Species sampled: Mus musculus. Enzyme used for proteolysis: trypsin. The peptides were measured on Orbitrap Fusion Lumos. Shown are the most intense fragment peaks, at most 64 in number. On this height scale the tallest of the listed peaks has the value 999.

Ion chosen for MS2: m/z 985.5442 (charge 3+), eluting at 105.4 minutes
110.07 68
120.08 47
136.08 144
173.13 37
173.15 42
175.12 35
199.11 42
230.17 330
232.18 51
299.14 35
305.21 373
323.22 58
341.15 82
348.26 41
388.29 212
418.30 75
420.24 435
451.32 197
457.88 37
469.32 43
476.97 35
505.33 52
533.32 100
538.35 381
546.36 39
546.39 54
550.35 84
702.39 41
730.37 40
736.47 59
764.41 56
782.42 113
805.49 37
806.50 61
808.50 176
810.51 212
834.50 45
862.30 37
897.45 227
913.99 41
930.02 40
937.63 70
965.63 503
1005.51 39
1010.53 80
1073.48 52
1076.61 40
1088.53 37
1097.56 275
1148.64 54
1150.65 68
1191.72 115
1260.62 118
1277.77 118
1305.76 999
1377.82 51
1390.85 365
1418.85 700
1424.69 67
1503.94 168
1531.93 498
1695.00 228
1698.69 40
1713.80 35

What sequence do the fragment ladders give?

Since the precursor at m/z 985.5442 has charge 3+, its neutral mass is 2953.611 Da.

Start at 19.018 (water plus a proton) and follow the y series from the C-terminus:
y1 451.32: +432.30 = K(+304.21)
y2 538.35: +87.03 = S
y4 782.42: +244.07 = perhaps D + E, or M(+15.99) + P (order unknown)
y5 897.45: +115.03 = D
y6 1010.53: +113.08 = L/I
y7 1097.56: +87.03 = S
y8 1260.62: +163.06 = Y
Final y -> MH+: 1694.00 = a gap of unknown composition

Reading the b ions from the N-terminus, with a proton (1.007) as the start:
b1 420.24: +419.23 = D with the terminal +304.21
b2 533.32: +113.08 = L/I
b3 965.63: +432.31 = K(+304.21)
b5 1191.72: +226.09 = perhaps E + P (order unknown)
b6 1305.76: +114.04 = N
b7 1418.85: +113.09 = L/I
b8 1531.93: +113.08 = L/I
b9 1695.00: +163.07 = Y

These steps get as far as [TMTpro]-DLK[TMTpro][gap 226.09]NLLYYSLD[gap 244.07]SK[TMTpro], leaving the gaps open. Leu and Ile weigh the same, so both are written L.

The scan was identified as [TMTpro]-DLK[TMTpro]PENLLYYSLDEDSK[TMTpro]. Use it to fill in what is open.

PE accounts for the 226.09 gap (calc. 226.095).
ED accounts for the 244.07 gap (calc. 244.070).
Its calculated mass is 2953.611 Da, and the precursor gives 2953.611.

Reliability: 99%
Fragment matches: 136.08 -> Imm-Y; 305.21 -> whole tag; 341.15 -> PEN internal; 420.24 -> b1; 451.32 -> y1; 505.33 -> a2; 533.32 -> b2; 538.35 -> y2; 546.39 -> LK[TMTpro] internal; 730.37 -> PENLLY internal; 764.41 -> y4-18; 782.42 -> y4; 897.45 -> y5; 937.63 -> a3; 965.63 -> b3; 1010.53 -> y6; 1097.56 -> y7; 1191.72 -> b5; 1260.62 -> y8; 1277.77 -> a6; 1305.76 -> b6; 1390.85 -> a7; 1418.85 -> b7; 1503.94 -> a8; 1531.93 -> b8; 1695.00 -> b9